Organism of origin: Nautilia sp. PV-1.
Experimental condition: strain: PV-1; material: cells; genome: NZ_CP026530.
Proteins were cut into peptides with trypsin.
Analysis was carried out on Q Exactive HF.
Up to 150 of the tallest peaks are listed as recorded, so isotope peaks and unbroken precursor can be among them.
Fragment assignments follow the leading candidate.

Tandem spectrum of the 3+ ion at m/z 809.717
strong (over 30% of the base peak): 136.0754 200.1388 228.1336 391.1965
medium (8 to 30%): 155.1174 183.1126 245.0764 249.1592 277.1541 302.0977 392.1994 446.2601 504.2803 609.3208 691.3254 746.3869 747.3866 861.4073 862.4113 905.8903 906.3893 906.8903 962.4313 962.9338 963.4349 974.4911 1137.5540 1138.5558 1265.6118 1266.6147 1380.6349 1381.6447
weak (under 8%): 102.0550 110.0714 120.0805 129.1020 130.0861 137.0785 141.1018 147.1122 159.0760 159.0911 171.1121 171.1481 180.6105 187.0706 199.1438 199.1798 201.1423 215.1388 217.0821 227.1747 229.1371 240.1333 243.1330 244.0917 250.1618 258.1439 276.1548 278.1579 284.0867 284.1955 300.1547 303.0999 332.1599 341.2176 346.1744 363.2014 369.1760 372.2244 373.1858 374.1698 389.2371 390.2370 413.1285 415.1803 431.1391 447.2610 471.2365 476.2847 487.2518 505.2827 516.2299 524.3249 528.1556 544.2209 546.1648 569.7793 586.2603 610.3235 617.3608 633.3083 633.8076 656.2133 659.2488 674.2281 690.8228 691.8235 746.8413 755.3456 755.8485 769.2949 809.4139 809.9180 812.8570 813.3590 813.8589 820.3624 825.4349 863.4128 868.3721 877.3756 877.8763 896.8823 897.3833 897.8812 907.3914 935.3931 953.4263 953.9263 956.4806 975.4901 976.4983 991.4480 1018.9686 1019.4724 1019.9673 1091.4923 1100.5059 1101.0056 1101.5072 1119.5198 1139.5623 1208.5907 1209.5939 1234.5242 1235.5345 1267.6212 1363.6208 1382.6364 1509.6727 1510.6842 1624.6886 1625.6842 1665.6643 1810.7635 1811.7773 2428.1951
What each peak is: 102.0550: Imm-E; 110.0714: Imm-H; 129.1020: y1-H2O; 130.0861: y1-NH3; 136.0754: Imm-Y; 137.0785: Imm-Y 13C; 147.1122: y1; 159.0760: int(GE-CO); 171.1121: int(LG); 187.0706: int(GE); 199.1798: int(IL-CO); 200.1388: a2; 201.1423: a2 13C; 215.1388: int(LE-CO); 217.0821: int(ED-CO); 227.1747: int(IL); 228.1336: b2; 229.1371: b2 13C; 243.1330: int(LE); 244.0917: int(N[+0.9840]GA); 245.0764: int(ED); 249.1592: int(IY-CO); 250.1618: int(IY-CO) 13C; 258.1439: y2-H2O; 276.1548: y2; 277.1541: int(IY); 278.1579: int(IY) 13C; 284.0867: int(GED-H2O); 284.1955: int(ILG); 300.1547: int(LGE); 302.0977: int(GED); 303.0999: int(GED) 13C; 363.2014: a3; 373.1858: b3-H2O; 374.1698: b3-NH3; 389.2371: y3; 390.2370: int(IYI); 391.1965: b3; 392.1994: b3 13C; 415.1803: int(LGED); 431.1391: int(GEDE); 446.2601: y4; 447.2610: int(YILG); 471.2365: int(HYGL); 476.2847: a4; 487.2518: b4-NH3; 504.2803: b4; 505.2827: b4 13C; 609.3208: y5; 610.3235: y5 13C; 617.3608: b5; 633.3083: y11++; 633.8076: y11++ 13C; 690.8228: y12++; 691.3254: y12++ 13C; 691.8235: y12++ 13C2; 746.3869: y6; 747.3866: y6 13C; 755.3456: y13++; 755.8485: y13++ 13C; 812.8570: y14++; 813.3590: y14++ 13C; 813.8589: y14++ 13C2; 861.4073: y7; 862.4113: y7 13C; 863.4128: y7 13C2; 868.3721: y15-H2O++; 877.3756: y15++; 877.8763: y15++ 13C; 896.8823: y16-H2O++; 897.3833: y16-NH3++; 897.8812: y16-NH3++ 13C; 905.8903: y16++; 906.3893: y16++ 13C; 906.8903: y16++ 13C2; 907.3914: y16++ 13C3; 953.4263: y17-H2O++; 953.9263: y17-H2O++ 13C; 956.4806: y8-H2O; 962.4313: y17++; 962.9338: y17++ 13C; 963.4349: y17++ 13C2; 974.4911: y8; 975.4901: y8 13C; 976.4983: y8 13C2; 991.4480: b17++; 1018.9686: y18++; 1019.4724: y18++ 13C; 1019.9673: y18++ 13C2; 1091.4923: y19-H2O++; 1100.5059: y19++; 1101.0056: y19++ 13C; 1101.5072: y19++ 13C2; 1137.5540: y9; 1138.5558: y9 13C; 1139.5623: y9 13C2; 1208.5907: y10; 1209.5939: y10 13C; 1265.6118: y11; 1266.6147: y11 13C; 1267.6212: y11 13C2; 1363.6208: y12-NH3; 1380.6349: y12; 1381.6447: y12 13C; 1382.6364: y12 13C2; 1509.6727: y13; 1510.6842: y13 13C; 1810.7635: y16; 1811.7773: y16 13C
Putative peptide: NIYILGEDEN[+0.9840]GAYIDHYGLEK [firm]
PTMs: deamidation on N10
Chemical formula: C109H159N25O38
Calculated mass: 2426.1278 Da
Bond coverage: 19 of 20
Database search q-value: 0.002
Protein match: DNA-directed RNA polymerase subunit beta (rpoB, B9L7J6)
Location: 744-764
Neutral mass: 2426.129 Da